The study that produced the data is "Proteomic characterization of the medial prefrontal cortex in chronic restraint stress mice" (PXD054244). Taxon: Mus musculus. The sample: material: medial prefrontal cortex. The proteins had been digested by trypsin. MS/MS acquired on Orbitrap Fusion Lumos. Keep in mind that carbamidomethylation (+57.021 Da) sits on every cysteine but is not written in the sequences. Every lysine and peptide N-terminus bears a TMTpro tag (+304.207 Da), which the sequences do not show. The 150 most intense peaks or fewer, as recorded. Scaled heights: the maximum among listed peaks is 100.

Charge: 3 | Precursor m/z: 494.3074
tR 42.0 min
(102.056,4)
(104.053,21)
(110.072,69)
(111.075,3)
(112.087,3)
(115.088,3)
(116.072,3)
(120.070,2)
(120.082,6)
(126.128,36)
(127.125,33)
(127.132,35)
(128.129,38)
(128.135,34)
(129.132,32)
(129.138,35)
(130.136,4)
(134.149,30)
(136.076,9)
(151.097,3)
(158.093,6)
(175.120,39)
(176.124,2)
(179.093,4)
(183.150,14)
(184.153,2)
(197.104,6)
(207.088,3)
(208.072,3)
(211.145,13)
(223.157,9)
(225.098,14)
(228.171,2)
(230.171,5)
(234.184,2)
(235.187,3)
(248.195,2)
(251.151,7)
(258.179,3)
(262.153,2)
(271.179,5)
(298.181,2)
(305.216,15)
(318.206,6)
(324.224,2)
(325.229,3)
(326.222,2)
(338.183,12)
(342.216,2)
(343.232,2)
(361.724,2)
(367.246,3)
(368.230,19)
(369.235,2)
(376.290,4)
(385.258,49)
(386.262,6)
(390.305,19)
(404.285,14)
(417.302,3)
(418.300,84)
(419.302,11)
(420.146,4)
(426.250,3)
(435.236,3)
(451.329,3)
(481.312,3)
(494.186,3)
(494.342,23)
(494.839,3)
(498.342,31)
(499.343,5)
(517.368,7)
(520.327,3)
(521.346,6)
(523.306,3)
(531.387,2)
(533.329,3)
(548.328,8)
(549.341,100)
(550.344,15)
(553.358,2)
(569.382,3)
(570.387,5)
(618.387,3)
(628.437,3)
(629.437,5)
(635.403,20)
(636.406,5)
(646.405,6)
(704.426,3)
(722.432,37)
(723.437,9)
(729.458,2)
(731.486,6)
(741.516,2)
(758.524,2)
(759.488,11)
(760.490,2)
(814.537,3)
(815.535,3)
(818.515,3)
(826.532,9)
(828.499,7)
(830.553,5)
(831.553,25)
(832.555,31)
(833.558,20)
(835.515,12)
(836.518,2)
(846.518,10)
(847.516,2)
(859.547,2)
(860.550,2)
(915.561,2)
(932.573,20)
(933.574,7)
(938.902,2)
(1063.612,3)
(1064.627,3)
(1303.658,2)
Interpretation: LMPLSHLPLR
Probability correct: 99%
PTMs: only the fixed ones
Formula: C62[13C]7H118N16[15N]2O15S
Theoretical neutral mass: 1479.8920 Da
Error: +5.6 ppm
Share of listed intensity explained: 77%
Backbone bonds with an ion: 8 of 9
Source protein: Transmembrane protein 178A (Tmem178a, Q9CZ16)
Position in protein: 59-68
Residues the ladder does not order: P8-L9
Peak identities: 549.34: b2; 418.30: b1; 110.07: imm. H; 385.26: y3; 175.12: y1; 128.13: reporter ion; 722.43: y6; 126.13: reporter ion; 129.14: reporter ion; 127.13: reporter ion; 128.14: reporter ion; 127.13: reporter ion; 129.13: reporter ion; 498.34: y4; 134.15: reporter ion; 104.05: imm. M; 932.57: y8; 635.40: y5; 390.31: a1; 368.23: y3-NH3; 550.34: b2 13C; 305.22: cleaved tag; 183.15: PL-CO internal; 225.10: SH internal; 211.15: PL internal; 835.52: y7; 338.18: LSH internal; 419.30: b1 13C; 846.52: b5; 223.16: HL-CO internal; 723.44: y6 13C; 251.15: HL internal; 828.50: b5-H2O; 933.57: y8 13C; 318.21: y5^2+; 197.10: SH-CO internal; 521.35: a2; 386.26: y3 13C; 158.09: y1-NH3; 636.41: y5 13C; 271.18: y2-NH3; 499.34: y4 13C; 130.14: reporter ion; 818.52: a5; 481.31: y4-NH3; 112.09: imm. R-NH3; 207.09: SH-H2O internal; 523.31: y9-H2O^2+; 367.25: y3-H2O; 1063.61: y9; 704.43: y6-H2O; 111.08: imm. H 13C; 435.24: PLSH internal; 184.15: PL-CO internal 13C; 369.24: y3-NH3 13C; 847.52: b5 13C; 836.52: y7 13C; 176.12: y1 13C; 361.72: y6^2+